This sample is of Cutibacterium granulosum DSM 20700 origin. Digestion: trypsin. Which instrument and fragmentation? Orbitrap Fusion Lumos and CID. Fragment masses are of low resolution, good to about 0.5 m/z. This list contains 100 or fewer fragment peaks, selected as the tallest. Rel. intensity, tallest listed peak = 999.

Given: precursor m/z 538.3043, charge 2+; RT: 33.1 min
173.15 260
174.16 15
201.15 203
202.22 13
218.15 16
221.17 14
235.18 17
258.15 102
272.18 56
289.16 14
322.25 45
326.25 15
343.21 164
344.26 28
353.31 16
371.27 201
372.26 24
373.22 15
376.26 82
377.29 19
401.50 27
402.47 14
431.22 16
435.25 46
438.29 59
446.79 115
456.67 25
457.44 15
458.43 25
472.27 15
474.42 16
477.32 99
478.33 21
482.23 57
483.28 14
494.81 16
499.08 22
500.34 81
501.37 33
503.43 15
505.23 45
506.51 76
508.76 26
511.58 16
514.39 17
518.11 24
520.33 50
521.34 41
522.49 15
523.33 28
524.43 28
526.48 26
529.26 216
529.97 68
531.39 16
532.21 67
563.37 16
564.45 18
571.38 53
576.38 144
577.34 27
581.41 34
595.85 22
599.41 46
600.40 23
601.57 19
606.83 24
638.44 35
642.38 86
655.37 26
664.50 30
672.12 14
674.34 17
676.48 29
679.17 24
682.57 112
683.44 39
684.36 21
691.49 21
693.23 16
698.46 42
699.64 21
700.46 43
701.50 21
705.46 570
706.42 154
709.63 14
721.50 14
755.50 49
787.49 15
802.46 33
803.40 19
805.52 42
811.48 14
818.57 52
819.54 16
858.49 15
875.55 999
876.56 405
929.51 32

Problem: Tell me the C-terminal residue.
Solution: Lysine (K).

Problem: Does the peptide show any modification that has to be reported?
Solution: No, there is none to report.

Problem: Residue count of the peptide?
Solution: 11 amino acid residues.

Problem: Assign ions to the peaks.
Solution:
y4: 376.26
y5: 477.32
y6: 576.38
y7: 705.46
y8: 818.57
y9: 875.55
b2: 201.15
b3: 258.15
b4: 371.27
b5: 500.34
b6: 599.41
b7: 700.46
b10: 929.51
y3-NH3: 272.18
b5-H2O: 482.23
b6-H2O: 581.41
b7-H2O: 682.57
a2: 173.15
a4: 343.21
a6: 571.38
p-H2O^2+: 529.26
b4 isotope: 372.26
y4 isotope: 377.29
y5 isotope: 478.33
b5-H2O isotope: 483.28
b5 isotope: 501.37
y6 isotope: 577.34
b6 isotope: 600.40
b7-H2O isotope: 683.44
b7 isotope: 701.50
y7 isotope: 706.42
y8 isotope: 819.54
y9 isotope: 876.56

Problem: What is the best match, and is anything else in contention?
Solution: SIGIEVTSAAK
Confidence: 0.99